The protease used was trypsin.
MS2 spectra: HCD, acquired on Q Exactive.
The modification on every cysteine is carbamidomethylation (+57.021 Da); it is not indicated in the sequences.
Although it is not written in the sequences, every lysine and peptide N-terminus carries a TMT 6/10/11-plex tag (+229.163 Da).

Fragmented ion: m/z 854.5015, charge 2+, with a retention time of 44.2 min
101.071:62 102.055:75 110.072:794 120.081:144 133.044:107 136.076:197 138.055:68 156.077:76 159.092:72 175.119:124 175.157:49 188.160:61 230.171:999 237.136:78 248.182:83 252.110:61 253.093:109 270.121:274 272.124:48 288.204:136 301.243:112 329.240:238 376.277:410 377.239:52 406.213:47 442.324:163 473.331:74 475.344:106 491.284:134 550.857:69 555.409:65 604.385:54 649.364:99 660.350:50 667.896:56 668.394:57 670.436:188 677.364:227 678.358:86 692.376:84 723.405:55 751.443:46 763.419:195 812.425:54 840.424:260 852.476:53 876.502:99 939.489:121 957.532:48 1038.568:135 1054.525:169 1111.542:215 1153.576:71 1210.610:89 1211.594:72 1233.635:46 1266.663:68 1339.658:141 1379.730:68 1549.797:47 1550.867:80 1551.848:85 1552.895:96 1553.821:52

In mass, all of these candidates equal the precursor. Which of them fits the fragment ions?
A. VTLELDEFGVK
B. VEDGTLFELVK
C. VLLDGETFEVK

Answer C: VLLDGETFEVK. Ion matches (b and y): 4 for A, 4 for B and 14 for C.

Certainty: 0.99
Peak labels:
- immonium E, 102.055
- immonium F, 120.081
- tag ion, 230.171
- a1, 301.243
- b1, 329.240
- y1, 376.277
- b2, 442.324
- y2, 475.344
- y6²⁺, 491.284
- b3, 555.409
- y3, 604.385
- b4, 670.436
- y4, 751.443
- b7, 957.532
- y7, 1038.568
- y8, 1153.576
- b9, 1233.635
- y9, 1266.663